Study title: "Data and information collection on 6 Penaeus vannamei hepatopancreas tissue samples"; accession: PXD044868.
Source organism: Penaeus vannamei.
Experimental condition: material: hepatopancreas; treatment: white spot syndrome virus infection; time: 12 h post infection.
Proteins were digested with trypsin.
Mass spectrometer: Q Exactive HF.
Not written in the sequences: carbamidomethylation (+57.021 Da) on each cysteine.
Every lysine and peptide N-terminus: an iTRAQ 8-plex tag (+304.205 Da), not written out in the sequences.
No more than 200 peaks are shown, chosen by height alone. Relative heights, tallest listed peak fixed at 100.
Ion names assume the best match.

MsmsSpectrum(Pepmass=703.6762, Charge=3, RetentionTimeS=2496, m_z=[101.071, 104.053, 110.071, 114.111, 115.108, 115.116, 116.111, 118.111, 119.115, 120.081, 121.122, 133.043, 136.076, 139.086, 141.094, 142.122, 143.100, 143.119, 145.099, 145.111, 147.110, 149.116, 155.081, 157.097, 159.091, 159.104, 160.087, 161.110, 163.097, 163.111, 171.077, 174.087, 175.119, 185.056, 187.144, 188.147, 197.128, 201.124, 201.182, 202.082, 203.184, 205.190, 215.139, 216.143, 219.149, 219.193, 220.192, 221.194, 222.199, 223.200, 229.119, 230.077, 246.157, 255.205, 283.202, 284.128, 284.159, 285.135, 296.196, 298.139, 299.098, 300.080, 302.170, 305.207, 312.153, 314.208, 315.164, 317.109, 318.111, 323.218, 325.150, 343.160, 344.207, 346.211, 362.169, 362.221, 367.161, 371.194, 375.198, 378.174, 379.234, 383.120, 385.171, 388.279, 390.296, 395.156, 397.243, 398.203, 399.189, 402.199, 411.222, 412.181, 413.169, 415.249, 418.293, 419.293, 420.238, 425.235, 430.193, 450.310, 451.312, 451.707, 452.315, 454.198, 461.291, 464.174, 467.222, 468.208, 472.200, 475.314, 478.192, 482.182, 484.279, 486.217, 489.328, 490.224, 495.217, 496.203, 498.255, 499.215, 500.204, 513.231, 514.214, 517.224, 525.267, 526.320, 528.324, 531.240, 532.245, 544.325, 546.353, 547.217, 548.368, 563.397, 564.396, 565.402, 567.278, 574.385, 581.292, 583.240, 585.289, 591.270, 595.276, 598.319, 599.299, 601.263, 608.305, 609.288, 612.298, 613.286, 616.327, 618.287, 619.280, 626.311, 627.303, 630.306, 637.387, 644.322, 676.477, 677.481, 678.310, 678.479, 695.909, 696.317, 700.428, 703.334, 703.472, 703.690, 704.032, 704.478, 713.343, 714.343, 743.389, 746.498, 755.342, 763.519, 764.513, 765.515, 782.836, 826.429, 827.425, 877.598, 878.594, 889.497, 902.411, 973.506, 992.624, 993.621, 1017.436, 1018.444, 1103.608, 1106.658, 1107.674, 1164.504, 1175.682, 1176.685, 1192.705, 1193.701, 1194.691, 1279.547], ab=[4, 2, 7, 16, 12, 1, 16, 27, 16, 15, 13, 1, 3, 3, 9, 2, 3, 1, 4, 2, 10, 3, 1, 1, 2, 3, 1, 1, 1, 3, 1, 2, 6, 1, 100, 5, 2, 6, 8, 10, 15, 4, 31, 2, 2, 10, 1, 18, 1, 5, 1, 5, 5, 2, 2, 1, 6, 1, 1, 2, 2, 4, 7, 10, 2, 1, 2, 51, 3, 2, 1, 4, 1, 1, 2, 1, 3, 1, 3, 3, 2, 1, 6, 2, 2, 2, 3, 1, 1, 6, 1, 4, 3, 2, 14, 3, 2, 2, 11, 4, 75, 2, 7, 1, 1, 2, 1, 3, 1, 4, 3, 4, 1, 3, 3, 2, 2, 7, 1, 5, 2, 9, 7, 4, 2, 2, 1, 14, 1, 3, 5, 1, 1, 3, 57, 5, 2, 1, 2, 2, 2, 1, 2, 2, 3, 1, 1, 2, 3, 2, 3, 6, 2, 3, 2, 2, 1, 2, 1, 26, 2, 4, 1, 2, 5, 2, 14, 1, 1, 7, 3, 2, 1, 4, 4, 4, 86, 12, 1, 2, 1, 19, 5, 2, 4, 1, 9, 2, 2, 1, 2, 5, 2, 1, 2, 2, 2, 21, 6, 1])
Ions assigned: 175.119 -> y1 +R | 246.157 -> y2 +A | 375.198 -> y3 +E | 490.224 -> y4 +D | 618.287 -> y5 +Q | 755.342 -> y6 +H | 378.174 -> y6²⁺ | 902.411 -> y7 +F | 451.707 -> y7²⁺ | 1017.436 -> y8 +D | 1164.504 -> y9 +F | 418.293 -> b1 +L | 489.328 -> b2 +A | 546.353 -> b3 +G | 700.428 -> b5 +PG | 601.263 -> y5-NH3 | 390.296 -> a1 | 101.071 -> immonium Q | 104.053 -> immonium M | 110.071 -> immonium H | 114.111 -> reporter ion | 115.108 -> reporter ion | 115.116 -> reporter ion | 116.111 -> reporter ion | 118.111 -> reporter ion | 119.115 -> reporter ion | 121.122 -> reporter ion | 419.293 -> b1 13C | 1018.444 -> y8 13C
Top hit: LAGPGMNFDFHQDEAR
Reliability: 90%
Elemental formula: C85[13C]7H137N26[15N]O28S; Calculated mass: 2108.0052 Da; Mass error: +0.7 ppm; Share of listed intensity explained: 16%; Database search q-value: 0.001; From protein: Putative marginal zone B-and B1-cell-specific protein (C7M84_000636, A0A423TVY0); Residues: 98-113; Taxon: Penaeus vannamei